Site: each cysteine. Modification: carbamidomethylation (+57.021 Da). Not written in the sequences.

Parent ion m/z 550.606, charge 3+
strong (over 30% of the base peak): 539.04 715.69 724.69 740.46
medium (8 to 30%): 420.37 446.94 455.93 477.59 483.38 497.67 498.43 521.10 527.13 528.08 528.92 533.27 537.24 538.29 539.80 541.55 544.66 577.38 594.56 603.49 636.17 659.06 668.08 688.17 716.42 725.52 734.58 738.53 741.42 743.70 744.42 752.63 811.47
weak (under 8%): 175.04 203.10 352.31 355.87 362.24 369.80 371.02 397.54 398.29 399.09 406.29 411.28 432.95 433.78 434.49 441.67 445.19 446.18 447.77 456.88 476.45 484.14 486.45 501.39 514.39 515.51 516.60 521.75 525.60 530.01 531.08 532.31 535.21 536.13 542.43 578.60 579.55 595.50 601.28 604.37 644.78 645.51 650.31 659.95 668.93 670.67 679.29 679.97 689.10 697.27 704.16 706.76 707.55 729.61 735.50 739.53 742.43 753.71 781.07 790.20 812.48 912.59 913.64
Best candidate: AMLERHTAYTNSQK (99%)
PTMs: none; Formula: C69H112N22O23S; Calculated mass: 1648.7991 Da; Intensity explained: 45%; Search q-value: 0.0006; From protein: Glutamate synthase [NADPH] large chain (gltA, P39812); Protein's organism: Bacillus subtilis; Measured neutral mass: 1648.796 Da; Residues whose order the peaks leave open: R5-H6, S12-Q13
Matched peaks: {"203.10": "b2", "362.24": "y3", "420.37": "b7^2+", "445.19": "b4", "446.94": "b8-H2O^2+", "455.93": "b8^2+", "476.45": "y4", "527.13": "y13^3+", "537.24": "b9^2+", "577.38": "y5", "594.56": "y10-H2O^2+", "603.49": "y10^2+", "659.06": "y11-H2O^2+", "668.08": "y11^2+", "715.69": "y12-H2O^2+", "724.69": "y12^2+", "738.53": "b6", "739.53": "b6 isotope", "740.46": "y6", "741.42": "y6 isotope", "752.63": "b13^2+", "811.47": "y7", "812.48": "y7 isotope", "912.59": "y8", "913.64": "y8 isotope"}

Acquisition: organism=Bacillus subtilis subsp. subtilis str. 168. The sample: strain: 168 trp+; material: cells (intracellular proteins); extract: Lys-C digest; method: LTQ Orbitrap Elite, CID. Fragmentation was done with CID. Low-resolution MS/MS; allow 0.5 m/z on fragment masses.